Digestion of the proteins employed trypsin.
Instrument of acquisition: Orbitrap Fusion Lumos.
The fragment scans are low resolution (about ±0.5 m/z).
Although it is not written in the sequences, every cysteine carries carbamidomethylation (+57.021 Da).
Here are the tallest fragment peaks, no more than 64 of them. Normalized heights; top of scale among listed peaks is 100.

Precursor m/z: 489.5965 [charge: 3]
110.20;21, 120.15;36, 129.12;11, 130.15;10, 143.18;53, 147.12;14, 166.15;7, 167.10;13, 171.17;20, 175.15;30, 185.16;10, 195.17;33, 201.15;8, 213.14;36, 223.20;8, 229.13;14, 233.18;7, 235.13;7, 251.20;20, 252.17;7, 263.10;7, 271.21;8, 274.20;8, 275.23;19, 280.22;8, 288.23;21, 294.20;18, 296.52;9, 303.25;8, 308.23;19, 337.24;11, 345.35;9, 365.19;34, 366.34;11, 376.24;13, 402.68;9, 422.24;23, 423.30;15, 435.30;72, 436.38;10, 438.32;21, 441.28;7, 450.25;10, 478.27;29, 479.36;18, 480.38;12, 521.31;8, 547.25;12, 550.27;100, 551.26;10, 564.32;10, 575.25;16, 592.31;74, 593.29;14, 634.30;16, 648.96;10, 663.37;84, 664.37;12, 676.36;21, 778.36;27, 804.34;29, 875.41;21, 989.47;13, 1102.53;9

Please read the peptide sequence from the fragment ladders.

With m/z 489.5965 and charge 3+, the precursor has a neutral mass of 1465.768 Da.

y ladder (C-terminus first), start = water + proton (19.018):
y1 175.15: +156.13 = R
y2 288.23: +113.08 = L/I
y3 435.30: +147.07 = F
y4 550.27: +114.97 = D
y5 663.37: +113.10 = L/I
y6 778.36: +114.99 = D
y7 875.41: +97.05 = P
y8 989.47: +114.06 = N
y9 1102.53: +113.06 = L/I
What remains between the final y ion and the whole peptide (MH+)? 364.24 = a stretch of undetermined residues

b ions read from the N-terminal end; the starting point is a proton (1.007):
b2 171.17: +170.16 = a gap that could be A + V, or G + L/I
b4 365.19: +194.02 = a gap that could be G + H, or P + P
b5 478.27: +113.08 = L/I
b6 592.31: +114.04 = N
b8 804.34: +212.03 = a gap that could be D + P, or L/I + V

These steps get as far as [170.16 Da][194.02 Da]LNPDLDFLR, leaving the gaps open. Read L as L or I.

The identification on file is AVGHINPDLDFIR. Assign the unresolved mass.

170.16: AV, 170.106 by calculation
194.02: GH, 194.080 by calculation
Calculated mass 1465.768 Da; observed 1465.768 Da.

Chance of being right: 99%
Fragment assignments:
mz,ion
110.20,H immonium
120.15,F immonium
143.18,a2
171.17,b2
175.15,y1
271.21,y2-NH3
288.23,y2
296.52,b6^2
345.35,b7^2
365.19,b4
366.34,b4 13C
402.68,b8^2
435.30,y3
436.38,y3 13C
438.32,y7^2
450.25,a5 or b9-H2O^2
478.27,b5
550.27,y4
551.26,y4 13C
592.31,b6
593.29,b6 13C
648.96,y11^2
663.37,y5
664.37,y5 13C
778.36,y6
804.34,b8
875.41,y7
989.47,y8
1102.53,y9